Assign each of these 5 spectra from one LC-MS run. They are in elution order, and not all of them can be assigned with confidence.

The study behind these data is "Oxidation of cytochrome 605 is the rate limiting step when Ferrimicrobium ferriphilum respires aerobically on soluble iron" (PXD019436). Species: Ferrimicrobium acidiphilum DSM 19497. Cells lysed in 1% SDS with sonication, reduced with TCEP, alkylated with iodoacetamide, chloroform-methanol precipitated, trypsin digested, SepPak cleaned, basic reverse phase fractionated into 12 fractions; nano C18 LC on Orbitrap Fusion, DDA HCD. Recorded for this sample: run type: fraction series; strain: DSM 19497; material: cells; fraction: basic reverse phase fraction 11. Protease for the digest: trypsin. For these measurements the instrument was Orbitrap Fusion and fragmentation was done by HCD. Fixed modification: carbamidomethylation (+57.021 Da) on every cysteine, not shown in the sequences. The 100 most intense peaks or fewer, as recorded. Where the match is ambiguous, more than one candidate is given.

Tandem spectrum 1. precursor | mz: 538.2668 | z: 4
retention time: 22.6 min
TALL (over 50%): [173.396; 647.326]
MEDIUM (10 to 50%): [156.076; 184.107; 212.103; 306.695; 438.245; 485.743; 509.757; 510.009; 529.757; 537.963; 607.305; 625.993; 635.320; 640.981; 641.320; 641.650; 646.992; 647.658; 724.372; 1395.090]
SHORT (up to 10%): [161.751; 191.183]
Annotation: 156.076 [y1 +H], 438.245 [y4 +GKP], 724.372 [y7 +ANT], 607.305 [y12 2+], 646.992 [y19 3+], 509.757 [y20 4+ +P], 212.103 [b2 +NP], 635.320 [y6-H2O], 184.107 [a2], 510.009 [y20 4+ isotope], 647.326 [y19 3+ isotope], 647.658 [y19 3+ 2nd isotope]
ID: NPPAGSYHLGTIAM[Oxidation]ANTGKPH - moderate

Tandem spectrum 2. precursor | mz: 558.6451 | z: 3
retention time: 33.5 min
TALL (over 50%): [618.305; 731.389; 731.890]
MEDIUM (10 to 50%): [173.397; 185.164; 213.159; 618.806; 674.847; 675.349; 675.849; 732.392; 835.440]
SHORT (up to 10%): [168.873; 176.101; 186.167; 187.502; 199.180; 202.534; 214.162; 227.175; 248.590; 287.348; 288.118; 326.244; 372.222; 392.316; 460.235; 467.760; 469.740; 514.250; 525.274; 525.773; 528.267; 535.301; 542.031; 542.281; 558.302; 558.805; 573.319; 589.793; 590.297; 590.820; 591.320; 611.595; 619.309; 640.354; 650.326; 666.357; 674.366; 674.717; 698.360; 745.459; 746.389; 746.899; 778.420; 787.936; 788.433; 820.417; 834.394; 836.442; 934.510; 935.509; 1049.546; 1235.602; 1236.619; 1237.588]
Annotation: 535.301 [y5], 650.326 [y6 +D], 778.420 [y7 +K], 835.440 [y8 +G], 934.510 [y9 +V], 467.760 [y9 2+], 1049.546 [y10 +D], 525.274 [y10 2+], 589.793 [y11 2+ +E], 1235.602 [y12 +G], 618.305 [y12 2+], 674.847 [y13 2+ +L], 731.389 [y14 2+ +I], 787.936 [y15 2+ +I], 213.159 [b2 +VI], 326.244 [b3 +I], 185.164 [a2], 199.180 [int(II-CO)], 227.175 [int(II)], 186.167 [a2 isotope], 214.162 [b2 isotope], 525.773 [y10 2+ isotope], 590.297 [y11 2+ isotope], 618.806 [y12 2+ isotope], 619.309 [y12 2+ 2nd isotope], 675.349 [y13 2+ isotope], 675.849 [y13 2+ 2nd isotope], 731.890 [y14 2+ isotope], 732.392 [y14 2+ 2nd isotope], 788.433 [y15 2+ isotope], 836.442 [y8 isotope], 935.509 [y9 isotope]
ID: VIILGEDVGKDGGVFR - very strong
Modifications: none
Cleavages seen: 11 of 15

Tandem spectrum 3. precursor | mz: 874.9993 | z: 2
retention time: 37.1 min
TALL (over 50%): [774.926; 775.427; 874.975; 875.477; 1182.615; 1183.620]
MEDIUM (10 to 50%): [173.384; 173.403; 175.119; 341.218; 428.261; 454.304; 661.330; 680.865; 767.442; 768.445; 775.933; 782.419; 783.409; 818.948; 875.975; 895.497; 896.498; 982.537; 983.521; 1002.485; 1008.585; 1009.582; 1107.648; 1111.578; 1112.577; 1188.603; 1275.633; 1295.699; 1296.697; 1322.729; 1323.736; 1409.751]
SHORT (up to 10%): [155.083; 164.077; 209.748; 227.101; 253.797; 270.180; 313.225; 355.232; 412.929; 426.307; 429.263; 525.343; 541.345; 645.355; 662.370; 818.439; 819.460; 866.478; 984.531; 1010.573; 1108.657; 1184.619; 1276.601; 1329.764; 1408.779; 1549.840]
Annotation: 175.119 [y1 +R], 428.261 [y4 +PGV], 541.345 [y5 +I], 767.442 [y7 +PE], 895.497 [y8 +Q], 1111.578 [y10 +Q[Deamidated]S], 1182.615 [y11 +A], 1295.699 [y12 +I], 1408.779 [y13 +L], 270.180 [b3 +LGV], 341.218 [b4 +A], 454.304 [b5 +L], 313.225 [a4], 426.307 [a5], 866.478 [p-NH3 2+], 429.263 [y4 isotope], 768.445 [y7 isotope], 896.498 [y8 isotope], 1112.577 [y10 isotope], 1183.620 [y11 isotope], 1184.619 [y11 2nd isotope], 1296.697 [y12 isotope]
ID: LGVALIAQ[Deamidated]SQPEIPGVR - strong; LGVALIAQSQ[Deamidated]PEIPGVR - very weak
Modifications: deamidation on Q8
Cleavages seen: 10 of 16

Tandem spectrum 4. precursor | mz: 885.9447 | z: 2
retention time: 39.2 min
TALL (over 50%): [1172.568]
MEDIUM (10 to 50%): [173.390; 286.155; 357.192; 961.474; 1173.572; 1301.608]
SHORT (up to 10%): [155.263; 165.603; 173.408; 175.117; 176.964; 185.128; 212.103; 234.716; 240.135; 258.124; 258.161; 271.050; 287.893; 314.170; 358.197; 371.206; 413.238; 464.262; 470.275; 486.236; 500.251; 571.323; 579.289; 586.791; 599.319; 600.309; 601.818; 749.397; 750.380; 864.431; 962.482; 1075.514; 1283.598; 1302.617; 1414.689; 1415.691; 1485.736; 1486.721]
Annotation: 175.117 [y1 +R], 1172.568 [y10], 586.791 [y10 2+], 1301.608 [y11 +E], 1414.689 [y12 +L], 357.192 [b3 +GIW], 470.275 [b4 +L], 599.319 [b5 +E], 286.155 [y2-NH3], 1283.598 [y11-H2O], 571.323 [a5], 358.197 [b3 isotope], 1173.572 [y10 isotope], 1302.617 [y11 isotope], 1415.691 [y12 isotope]
ID: GIWLEDLRPDQ[Deamidated]SGQR - very weak; GIWLEDLR[Deamidated]PDQSGQR - very weak; GIWLEDLRPDQSGQ[Deamidated]R - very weak

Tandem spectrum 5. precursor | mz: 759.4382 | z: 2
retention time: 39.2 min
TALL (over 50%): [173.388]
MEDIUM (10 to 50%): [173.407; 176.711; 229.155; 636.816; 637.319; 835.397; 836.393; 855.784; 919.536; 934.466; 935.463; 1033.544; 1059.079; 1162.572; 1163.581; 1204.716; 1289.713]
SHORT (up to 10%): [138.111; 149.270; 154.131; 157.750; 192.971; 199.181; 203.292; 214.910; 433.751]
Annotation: 229.155 [y2 +PI], 1204.716 [y12], 1289.713 [b13], 919.536 [y9-H2O]
ID: VVDPLGRPIDGLGPI - weak